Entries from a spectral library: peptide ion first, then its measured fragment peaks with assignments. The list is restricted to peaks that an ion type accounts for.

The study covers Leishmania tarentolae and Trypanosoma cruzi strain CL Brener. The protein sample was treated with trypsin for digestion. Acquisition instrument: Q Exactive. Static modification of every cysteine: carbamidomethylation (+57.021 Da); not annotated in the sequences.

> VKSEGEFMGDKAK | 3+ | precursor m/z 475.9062
104.054	25	immonium M
120.081	49	immonium F
129.103	100	y1-H2O
147.113	6	y1
218.151	5	y2
274.105	4	internal-SEG
325.175	4	y6++
346.246	12	y3
518.296	44	y5
599.776	7	y11++
630.314	5	b6
649.337	21	y6
777.379	7	b7
796.406	15	y7
982.467	13	y9
Confidence: 0.99

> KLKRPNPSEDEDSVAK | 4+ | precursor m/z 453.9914
129.103	63	y1-H2O
130.087	15	y1-NH3
147.114	31	y1
159.114	8	y3++
200.139	7	y2-H2O
218.151	64	y2
317.219	20	y3
369.244	6	b6++
404.250	49	y4
452.280	7	b8-H2O++
461.289	38	b8++
501.267	6	y5-H2O
516.807	5	b9-H2O++
519.280	66	y5
525.808	31	b9++
574.317	18	b10-H2O++
574.813	18	b10-NH3++
583.323	100	b10++
630.313	5	y6-H2O
638.840	6	b11-H2O++
647.842	16	b11++
648.332	16	y6
705.359	5	b12++
737.484	8	b6
763.356	4	y7
Confidence: 0.99

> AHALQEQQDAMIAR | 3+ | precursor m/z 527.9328
175.120	25	y1
209.103	31	b2
280.141	56	b3
359.238	28	y3
393.224	24	b4
453.729	100	b8++
457.736	20	y8-H2O++
490.283	57	y4
521.281	58	b5
561.319	75	y5
650.326	25	b6
676.348	88	y6
778.378	19	b7
804.397	31	y7
Confidence: 0.99

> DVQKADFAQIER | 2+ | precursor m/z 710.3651
101.072	24	immonium Q
112.088	1	immonium R-NH3
175.120	13	y1
187.109	46	a2
215.104	22	b2
228.137	4	internal-VQ
257.163	8	internal-QK
304.164	5	y2
315.167	1	a3
328.199	2	internal-QKA
343.162	12	b3
417.247	7	y3
471.252	1	b4
524.286	4	b5-H2O
539.292	23	y9++
542.295	9	b5
545.314	8	y4
594.315	22	y10-H2O++
594.810	32	y10-NH3++
603.324	7	y10++
616.343	14	y5
652.858	8	y11++
657.323	4	b6
701.363	1	prec-H2O++
701.858	10	prec-NH3++
763.415	32	y6
878.441	46	y7
932.446	1	y8-NH3
949.478	100	y8
1077.574	44	y9
1188.593	3	y10-NH3
1205.630	6	y10
Confidence: 0.99